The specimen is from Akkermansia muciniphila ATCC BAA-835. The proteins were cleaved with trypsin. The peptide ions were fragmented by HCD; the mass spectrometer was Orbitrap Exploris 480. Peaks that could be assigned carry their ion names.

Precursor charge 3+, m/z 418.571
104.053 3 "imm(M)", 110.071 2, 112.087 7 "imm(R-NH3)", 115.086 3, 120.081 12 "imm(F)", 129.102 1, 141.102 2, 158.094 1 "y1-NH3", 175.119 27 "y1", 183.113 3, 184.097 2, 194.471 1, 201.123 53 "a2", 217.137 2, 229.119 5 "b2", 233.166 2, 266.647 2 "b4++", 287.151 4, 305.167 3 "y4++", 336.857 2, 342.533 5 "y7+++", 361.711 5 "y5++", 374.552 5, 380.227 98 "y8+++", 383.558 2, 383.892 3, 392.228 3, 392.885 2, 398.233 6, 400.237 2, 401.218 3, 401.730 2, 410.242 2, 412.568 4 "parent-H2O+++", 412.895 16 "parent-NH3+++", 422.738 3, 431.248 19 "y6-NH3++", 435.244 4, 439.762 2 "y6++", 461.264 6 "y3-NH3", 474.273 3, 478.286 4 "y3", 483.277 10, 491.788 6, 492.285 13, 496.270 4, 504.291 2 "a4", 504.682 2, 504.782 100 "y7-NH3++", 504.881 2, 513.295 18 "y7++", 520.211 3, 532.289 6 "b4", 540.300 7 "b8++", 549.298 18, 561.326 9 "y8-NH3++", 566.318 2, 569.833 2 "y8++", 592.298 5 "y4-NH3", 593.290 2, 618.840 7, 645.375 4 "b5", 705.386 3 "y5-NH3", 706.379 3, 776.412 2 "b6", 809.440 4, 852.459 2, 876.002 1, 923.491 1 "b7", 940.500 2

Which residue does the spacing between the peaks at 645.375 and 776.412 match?
It works out to 131.037, which fits methionine (M) (residue mass 131.040).

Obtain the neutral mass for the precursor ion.
(m/z − 1.00728) × 3 = 1252.691 Da.

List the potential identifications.
DLFRIMFRR
Confidence: almost certain